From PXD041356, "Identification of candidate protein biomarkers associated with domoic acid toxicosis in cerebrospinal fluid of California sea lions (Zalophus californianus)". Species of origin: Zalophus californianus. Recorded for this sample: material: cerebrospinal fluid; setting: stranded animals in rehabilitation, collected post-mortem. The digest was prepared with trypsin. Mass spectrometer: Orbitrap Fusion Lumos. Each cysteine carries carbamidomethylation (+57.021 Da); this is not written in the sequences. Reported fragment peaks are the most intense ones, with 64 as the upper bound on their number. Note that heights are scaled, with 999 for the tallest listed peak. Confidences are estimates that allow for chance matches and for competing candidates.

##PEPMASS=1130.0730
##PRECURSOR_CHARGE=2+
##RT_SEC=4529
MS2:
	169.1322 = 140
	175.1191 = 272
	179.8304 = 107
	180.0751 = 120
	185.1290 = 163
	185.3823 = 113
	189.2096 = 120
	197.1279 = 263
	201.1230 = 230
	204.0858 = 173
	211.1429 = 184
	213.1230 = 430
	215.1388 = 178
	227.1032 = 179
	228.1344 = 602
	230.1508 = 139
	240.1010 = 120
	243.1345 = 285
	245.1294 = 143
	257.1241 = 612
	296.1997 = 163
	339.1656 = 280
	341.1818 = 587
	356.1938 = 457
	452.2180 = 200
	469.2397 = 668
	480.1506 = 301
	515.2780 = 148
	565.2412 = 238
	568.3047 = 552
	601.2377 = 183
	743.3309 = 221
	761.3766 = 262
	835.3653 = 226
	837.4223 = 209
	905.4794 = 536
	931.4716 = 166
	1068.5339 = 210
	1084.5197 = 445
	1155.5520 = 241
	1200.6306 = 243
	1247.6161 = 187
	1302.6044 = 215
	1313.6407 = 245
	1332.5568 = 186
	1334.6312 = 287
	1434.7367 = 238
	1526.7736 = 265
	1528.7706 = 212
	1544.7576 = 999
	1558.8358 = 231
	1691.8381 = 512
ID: [Acetyl]-AVQQVFPLSCVVQHYAWGK (90%)
Chemical formula: C105H155N27O27S
Calculated monoisotopic mass: 2258.1306 Da
Cleavages seen: 7 of 18
Species: Zalophus californianus
Measured neutral mass: 2258.131 Da
Identified fragments:
761.3766	y6+
1334.6312	y11+
1544.7576	y13+
1691.8381	y14+
213.1230	b2+
341.1818	b3+
469.2397	b4+
568.3047	b5+
837.4223	y14-H2O++
452.2180	b4-NH3+
1155.5520	b10-NH3+
185.1290	a2+
356.1938	int. VQQ